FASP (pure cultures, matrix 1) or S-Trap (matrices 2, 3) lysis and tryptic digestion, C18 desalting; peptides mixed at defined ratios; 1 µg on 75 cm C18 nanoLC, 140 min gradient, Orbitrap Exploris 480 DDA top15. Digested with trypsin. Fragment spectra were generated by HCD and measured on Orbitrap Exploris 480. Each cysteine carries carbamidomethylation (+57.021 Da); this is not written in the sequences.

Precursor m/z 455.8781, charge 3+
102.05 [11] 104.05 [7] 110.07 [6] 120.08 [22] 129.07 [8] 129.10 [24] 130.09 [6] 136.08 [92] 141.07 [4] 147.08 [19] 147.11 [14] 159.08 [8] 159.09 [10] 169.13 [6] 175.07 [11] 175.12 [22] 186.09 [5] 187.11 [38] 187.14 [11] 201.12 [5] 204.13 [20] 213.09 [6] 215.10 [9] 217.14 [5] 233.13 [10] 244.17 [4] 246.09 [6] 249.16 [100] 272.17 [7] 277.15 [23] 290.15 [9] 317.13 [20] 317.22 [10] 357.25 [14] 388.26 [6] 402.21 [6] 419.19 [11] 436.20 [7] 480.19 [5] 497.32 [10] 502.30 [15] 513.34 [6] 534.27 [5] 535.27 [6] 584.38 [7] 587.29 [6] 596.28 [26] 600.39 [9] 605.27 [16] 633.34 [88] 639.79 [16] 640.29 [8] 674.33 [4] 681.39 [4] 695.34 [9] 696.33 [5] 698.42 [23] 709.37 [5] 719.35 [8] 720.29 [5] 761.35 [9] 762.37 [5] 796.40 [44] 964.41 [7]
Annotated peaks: 175.12: y1 +R, 290.15: y2 +D, 419.19: y3 +E, 605.27: y4 +W, 720.29: y5 +D, 964.41: y7 +PF, 596.28: y9++ +AR, 639.79: y10++ +S, 175.07: b2 +SS, 761.35: b7, 147.08: a2, 102.05: imm. E, 120.08: imm. F, 159.09: imm. W
First choice: SSARPFDWEDR
Conf.: almost certain, 99%
Mods: none; Theoretical neutral mass: 1364.6109 Da; Backbone bonds with an ion: 8 of 10; Neutral mass: 1364.612 Da; Residues whose order the peaks leave open: A3-R4, P5-F6
Likely interfering peptide: LYMNAIGK (2+, m/z 455.25): 147.11: y1, 204.13: y2, 277.15: b2, 317.22: y3, 502.30: y5, 633.34: y6, 796.40: y7